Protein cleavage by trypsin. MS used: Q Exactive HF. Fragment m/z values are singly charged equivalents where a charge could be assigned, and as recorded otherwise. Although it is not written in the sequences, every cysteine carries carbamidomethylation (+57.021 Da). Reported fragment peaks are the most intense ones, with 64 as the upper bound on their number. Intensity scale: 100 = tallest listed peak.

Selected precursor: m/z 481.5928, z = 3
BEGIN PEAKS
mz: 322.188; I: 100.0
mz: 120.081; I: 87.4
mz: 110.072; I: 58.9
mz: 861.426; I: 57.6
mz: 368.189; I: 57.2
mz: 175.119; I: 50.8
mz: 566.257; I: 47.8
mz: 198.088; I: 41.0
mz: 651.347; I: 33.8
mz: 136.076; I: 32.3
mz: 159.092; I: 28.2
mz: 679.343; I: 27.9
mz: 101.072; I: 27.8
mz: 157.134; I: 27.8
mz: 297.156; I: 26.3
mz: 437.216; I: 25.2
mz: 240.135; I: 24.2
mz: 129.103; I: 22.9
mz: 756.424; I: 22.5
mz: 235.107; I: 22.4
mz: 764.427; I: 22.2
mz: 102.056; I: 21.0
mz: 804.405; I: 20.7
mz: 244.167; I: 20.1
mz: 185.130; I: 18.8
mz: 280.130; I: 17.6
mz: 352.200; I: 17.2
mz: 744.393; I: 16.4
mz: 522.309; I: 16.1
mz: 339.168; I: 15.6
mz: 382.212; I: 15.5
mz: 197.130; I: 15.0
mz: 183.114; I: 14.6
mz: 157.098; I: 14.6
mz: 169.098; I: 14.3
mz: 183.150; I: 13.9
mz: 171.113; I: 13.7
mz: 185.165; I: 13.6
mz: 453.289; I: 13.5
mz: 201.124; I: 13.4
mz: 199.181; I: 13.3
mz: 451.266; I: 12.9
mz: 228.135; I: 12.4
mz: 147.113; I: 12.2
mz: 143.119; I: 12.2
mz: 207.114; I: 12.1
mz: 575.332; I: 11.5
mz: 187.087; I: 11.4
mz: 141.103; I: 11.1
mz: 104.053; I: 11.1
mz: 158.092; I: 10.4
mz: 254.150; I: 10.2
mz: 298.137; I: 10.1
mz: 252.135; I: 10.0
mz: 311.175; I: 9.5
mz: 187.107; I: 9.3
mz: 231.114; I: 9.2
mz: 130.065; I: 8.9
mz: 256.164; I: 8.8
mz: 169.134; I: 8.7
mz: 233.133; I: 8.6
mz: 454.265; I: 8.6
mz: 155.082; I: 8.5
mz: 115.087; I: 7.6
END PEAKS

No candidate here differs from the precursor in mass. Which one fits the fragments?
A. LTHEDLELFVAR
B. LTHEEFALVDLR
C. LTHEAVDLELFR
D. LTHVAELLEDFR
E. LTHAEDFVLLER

Choose D, LTHVAELLEDFR.

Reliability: near certain
Interpreted peaks:
102.06 imm(E)
110.07 imm(H)
120.08 imm(F)
158.09 y1-NH3
175.12 y1
197.13 b2-H2O
322.19 y2
352.20 b3
437.22 y3
451.27 b4
522.31 b5
566.26 y4
651.35 b6
679.34 y5
764.43 b7